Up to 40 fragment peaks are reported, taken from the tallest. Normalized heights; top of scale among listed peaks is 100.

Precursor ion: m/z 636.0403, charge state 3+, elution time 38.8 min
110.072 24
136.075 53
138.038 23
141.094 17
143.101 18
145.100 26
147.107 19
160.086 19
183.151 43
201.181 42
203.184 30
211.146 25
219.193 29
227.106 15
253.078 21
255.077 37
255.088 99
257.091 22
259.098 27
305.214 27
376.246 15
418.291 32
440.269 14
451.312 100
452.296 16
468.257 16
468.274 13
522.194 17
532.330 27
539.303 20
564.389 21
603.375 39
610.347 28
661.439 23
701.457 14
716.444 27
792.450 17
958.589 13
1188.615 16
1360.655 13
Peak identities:
ion	m/z
y1	451.312
y2	564.389
y3	661.439
y7^2	539.303
b1	418.291
b2	532.330
b3	603.375
b4	716.444
b6	958.589
y4-17	701.457
Proposed peptide: [iTRAQ8plex]-INALLEETGPLK[iTRAQ8plex], probability 0.90
Mass error: -21.3 ppm | Intensity explained: 29% | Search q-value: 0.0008 | Order taken from the database: E7-G9

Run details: The sample is from Arachis hypogaea. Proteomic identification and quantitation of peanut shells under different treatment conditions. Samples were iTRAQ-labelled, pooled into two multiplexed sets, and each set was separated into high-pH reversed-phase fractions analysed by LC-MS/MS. Peptides were produced with trypsin as the protease. Tandem mass spectra were obtained on TripleTOF 5600.